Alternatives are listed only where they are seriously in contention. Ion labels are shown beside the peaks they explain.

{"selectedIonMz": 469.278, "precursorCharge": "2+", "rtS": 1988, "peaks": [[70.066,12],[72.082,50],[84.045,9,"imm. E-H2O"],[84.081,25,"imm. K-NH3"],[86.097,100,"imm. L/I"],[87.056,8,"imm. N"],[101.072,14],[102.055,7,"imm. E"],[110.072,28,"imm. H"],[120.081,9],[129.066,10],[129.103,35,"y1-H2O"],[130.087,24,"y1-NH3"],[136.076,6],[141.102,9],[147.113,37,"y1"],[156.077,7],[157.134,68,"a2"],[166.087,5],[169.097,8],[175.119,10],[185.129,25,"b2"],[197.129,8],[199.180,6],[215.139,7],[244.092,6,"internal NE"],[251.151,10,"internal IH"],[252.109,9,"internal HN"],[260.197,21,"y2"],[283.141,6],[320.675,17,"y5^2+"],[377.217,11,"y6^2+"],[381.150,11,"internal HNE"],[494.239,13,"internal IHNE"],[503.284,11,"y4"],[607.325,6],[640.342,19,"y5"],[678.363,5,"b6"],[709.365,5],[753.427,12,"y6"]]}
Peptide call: AIIHNELK (confidence 0.99)
Modified residues: none; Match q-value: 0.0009; Source protein: Serine protease K12H4.7 (C26B9.5, Q18198); Protein positions: 503-510; Species: Caenorhabditis elegans

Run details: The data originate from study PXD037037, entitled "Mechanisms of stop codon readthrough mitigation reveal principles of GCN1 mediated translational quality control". The study's record names Caenorhabditis elegans and Homo sapiens. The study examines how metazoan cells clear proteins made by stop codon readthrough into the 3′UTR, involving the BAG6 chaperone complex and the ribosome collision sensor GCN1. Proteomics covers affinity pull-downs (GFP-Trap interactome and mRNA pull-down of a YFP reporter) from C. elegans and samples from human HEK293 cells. For digestion, trypsin was used. Fragmentation was carried out by HCD, with Q Exactive HF as the instrument.